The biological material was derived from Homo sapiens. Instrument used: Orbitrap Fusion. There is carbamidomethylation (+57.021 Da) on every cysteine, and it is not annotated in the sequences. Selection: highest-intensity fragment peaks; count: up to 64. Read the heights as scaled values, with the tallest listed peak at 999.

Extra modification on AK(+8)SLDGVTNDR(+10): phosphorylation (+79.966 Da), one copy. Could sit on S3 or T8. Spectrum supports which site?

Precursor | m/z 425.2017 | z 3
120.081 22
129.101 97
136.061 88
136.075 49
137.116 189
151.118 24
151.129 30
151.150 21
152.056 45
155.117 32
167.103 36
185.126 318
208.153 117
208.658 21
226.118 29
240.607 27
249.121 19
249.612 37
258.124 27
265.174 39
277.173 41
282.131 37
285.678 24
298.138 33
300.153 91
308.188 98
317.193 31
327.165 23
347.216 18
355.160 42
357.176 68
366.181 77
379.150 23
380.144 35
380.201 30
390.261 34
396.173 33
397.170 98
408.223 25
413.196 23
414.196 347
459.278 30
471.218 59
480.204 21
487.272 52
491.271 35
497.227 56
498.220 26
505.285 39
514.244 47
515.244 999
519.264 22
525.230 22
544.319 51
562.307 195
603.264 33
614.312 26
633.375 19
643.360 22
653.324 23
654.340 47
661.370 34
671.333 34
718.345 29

Checked against y4 at 515.244, b5 at 603.264 and y6 at 671.333: S3 fits, no fit for T8. Site = S3; peptide = AK(+8)S(ph)LDGVTNDR(+10).

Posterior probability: 0.99
Fragment annotation:
* 185.13 = y1
* 208.15 = b2
* 249.12 = y4-H2O++
* 249.61 = y4-NH3++
* 258.12 = y4++
* 277.17 = b3-H3PO4
* 300.15 = y2
* 327.17 = y6-H2O++
* 390.26 = b4-H3PO4
* 397.17 = y3-NH3
* 414.20 = y3
* 497.23 = y4-H2O
* 498.22 = y4-NH3
* 505.29 = b5-H3PO4
* 515.24 = y4
* 562.31 = b6-H3PO4
* 603.26 = b5
* 614.31 = y5
* 653.32 = y6-H2O
* 661.37 = b7-H3PO4
* 671.33 = y6